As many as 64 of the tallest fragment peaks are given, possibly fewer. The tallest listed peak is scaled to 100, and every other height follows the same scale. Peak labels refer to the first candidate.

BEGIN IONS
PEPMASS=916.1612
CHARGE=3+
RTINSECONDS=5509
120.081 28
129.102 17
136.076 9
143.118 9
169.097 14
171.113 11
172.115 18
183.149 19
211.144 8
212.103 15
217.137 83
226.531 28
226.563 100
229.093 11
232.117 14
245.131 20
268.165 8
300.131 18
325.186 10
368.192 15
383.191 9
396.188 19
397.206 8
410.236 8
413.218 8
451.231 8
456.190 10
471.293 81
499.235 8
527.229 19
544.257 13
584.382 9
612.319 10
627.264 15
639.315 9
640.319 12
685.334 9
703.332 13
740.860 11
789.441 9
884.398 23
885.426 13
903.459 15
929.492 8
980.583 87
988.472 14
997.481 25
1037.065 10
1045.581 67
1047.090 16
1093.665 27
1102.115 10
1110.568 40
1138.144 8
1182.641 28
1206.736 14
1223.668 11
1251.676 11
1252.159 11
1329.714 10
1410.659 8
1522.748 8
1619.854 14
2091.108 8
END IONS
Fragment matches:
y4: 471.293
y5 +L: 584.382
y9: 980.583
y10 +I: 1093.665
y11 +I: 1206.736
y19 2+: 1045.581
y20 2+ +L: 1102.115
y24 2+: 1251.676
b2 +ML: 245.131
b6: 544.257
y1-H2O: 129.102
y19-NH3 2+: 1037.065
b5-NH3: 456.190
b6-NH3: 527.229
b7-NH3: 640.319
b15-H2O: 1522.748
a2: 217.137
internal GGN: 229.093
internal PAV: 268.165
internal GGNA: 300.131
internal LPN: 325.186
internal PAVD: 383.191
internal PAEV: 397.206
internal PAVDED: 627.264
Shortlist: {"MLGGNALPAVDEDEKIIPAEVLPNLK": "good, 90%"}
Chemical formula: C122H204N30O39S
Error: -0.2 ppm
Intensity explained: 47%
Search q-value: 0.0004
Order not fixed by the main ion series: M1-L2, G3-A6, P8-K15, P18-V21, P23-K26

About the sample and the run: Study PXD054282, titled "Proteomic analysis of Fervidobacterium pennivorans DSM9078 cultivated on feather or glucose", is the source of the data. Derived from Fervidobacterium pennivorans DSM 9078. Experimental condition: strain: DSM 9078; genome: CP003260. Protease: trypsin. Analysis was carried out on Orbitrap Exploris 480.